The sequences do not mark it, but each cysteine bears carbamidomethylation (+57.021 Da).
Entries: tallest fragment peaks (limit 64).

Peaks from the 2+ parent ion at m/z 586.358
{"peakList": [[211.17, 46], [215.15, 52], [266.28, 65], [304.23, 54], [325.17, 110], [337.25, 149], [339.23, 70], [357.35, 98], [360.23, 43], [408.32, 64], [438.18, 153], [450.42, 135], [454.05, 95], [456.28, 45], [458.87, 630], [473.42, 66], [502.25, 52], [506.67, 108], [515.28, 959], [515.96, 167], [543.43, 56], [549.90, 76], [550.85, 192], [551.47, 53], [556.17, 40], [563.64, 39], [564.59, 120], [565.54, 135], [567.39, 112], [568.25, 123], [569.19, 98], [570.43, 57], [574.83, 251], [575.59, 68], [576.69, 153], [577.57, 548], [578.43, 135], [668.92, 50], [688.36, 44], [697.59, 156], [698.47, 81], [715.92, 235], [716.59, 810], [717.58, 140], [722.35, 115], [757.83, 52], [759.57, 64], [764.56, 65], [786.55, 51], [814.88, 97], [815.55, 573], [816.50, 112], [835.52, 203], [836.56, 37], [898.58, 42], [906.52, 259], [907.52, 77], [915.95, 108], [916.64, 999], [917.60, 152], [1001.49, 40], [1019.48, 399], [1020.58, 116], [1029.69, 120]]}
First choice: AAITVEHLAIK[+6.0201] (0.99)
Modifications: a heavy SILAC label on K11
Formula: C47[13C]6H92N14O15
Calculated monoisotopic mass: 1170.7068 Da
Explained intensity: 68%
Backbone bonds with an ion: 9 of 10
From protein: Nucleolar RNA helicase 2 (Ddx21, Q9JIK5)
Position in protein: 479-489
Peak identities: {"y2": 266.28, "y3": 337.25, "y4": 450.42, "y6": 716.59, "y7": 815.55, "y7++": 408.32, "y8": 916.64, "y8++": 458.87, "y9": 1029.69, "y9++": 515.28, "y10++": 550.85, "b4": 357.35, "b5": 456.28, "b7": 722.35, "b8": 835.52, "b9": 906.52, "b10": 1019.48, "y8-H2O": 898.58, "b4-H2O": 339.23, "b6-H2O": 567.39, "p-H2O++": 577.57, "y6 isotope": 717.58, "y7 isotope": 816.50, "b8 isotope": 836.56, "b9 isotope": 907.52, "y8 isotope": 917.60, "b10 isotope": 1020.58}

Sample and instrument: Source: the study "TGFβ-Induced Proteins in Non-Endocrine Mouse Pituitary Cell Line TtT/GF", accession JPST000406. The sample under study is from Mus musculus. Experimental condition: strain: TtT/GF; material: cultured cells; silac mix: vehicle (light) and TGFβ (heavy); fraction: fraction 16. Proteins were cut into peptides with trypsin. Measurements were performed with LTQ Orbitrap as the instrument. MS2 resolution: low (0.5 m/z tolerance).